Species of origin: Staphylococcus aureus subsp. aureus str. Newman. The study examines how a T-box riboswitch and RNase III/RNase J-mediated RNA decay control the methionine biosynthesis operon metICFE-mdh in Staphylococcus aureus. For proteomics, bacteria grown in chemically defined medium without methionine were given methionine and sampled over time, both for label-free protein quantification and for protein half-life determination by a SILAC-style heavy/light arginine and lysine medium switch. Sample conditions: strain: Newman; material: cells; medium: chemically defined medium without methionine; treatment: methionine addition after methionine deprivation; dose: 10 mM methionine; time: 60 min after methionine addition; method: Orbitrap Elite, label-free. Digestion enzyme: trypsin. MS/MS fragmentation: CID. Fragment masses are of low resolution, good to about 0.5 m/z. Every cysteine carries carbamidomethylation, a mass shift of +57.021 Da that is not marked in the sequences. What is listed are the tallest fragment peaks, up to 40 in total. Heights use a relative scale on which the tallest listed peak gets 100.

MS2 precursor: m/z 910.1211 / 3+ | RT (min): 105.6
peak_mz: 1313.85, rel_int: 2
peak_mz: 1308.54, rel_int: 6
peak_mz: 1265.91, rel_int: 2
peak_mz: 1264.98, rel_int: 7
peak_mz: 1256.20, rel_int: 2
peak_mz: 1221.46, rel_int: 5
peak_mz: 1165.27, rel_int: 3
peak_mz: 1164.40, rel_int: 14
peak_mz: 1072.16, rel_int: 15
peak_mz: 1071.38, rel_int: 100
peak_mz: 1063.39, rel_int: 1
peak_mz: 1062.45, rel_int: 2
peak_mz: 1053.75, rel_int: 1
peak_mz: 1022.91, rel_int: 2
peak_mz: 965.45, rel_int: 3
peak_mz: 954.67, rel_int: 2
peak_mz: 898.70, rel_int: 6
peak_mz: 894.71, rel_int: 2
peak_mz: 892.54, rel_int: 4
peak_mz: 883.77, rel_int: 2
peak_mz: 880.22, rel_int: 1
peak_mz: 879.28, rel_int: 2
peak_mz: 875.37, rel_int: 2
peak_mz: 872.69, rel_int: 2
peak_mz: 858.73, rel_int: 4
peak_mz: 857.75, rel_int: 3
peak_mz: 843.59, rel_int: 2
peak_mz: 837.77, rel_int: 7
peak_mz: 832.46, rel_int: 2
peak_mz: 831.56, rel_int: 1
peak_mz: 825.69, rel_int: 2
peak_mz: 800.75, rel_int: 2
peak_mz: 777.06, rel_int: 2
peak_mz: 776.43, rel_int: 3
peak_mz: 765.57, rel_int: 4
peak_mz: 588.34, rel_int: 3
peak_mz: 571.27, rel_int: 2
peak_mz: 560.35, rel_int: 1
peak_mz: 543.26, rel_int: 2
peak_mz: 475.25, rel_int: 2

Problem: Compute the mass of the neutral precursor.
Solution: The m/z less the proton mass (1.00728), all multiplied by 3, is 2727.341 Da.

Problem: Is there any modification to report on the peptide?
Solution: Nope.

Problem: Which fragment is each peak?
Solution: b5-NH3 (571.27), b5 (588.34), y22+++ (843.59), y15++ (858.73), y23+++ (872.69), y19++ (1071.38), y20++ (1164.40), y21++ (1221.46), y22++ (1264.98)

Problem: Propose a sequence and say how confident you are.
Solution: ISSNWPDNVSVFSNKVETYEAITK
How sure: almost certain, 99%
Other possibilities: none